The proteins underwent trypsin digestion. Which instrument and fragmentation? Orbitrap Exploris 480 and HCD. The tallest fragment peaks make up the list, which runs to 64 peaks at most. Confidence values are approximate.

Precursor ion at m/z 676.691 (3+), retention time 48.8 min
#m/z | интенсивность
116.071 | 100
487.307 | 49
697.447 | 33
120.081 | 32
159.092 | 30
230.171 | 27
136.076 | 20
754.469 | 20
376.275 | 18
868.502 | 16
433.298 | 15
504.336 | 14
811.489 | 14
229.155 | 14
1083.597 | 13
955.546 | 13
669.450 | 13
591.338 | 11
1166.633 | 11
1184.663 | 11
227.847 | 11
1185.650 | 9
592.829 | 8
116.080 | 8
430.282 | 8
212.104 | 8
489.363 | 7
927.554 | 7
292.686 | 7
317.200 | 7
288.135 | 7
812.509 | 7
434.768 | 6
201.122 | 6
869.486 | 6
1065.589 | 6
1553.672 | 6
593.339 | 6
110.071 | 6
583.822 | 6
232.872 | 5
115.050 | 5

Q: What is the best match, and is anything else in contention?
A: [+229.1629]-SLGPLGGGSQTWEGSGVLP
Est. probability: 99%
Competing matches: none

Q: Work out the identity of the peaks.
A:
115.050	GG internal
116.071	y1
159.092	imm(W)
229.155	y2
230.171	intact tag
288.135	TW internal
317.200	b1
430.282	b2
487.307	b3
669.450	a5
697.447	b5
754.469	b6
811.489	b7
868.502	b8
955.546	b9
1065.589	b10-H2O
1083.597	b10
1166.633	b11-H2O
1184.663	b11

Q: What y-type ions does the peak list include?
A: y1 and y2.

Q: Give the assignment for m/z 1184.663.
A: m/z 1184.663 is labelled b11, which refers to the first 11 residues (SLGPLGGGSQT), charge 1+.

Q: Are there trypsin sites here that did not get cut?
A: Zero missed sites.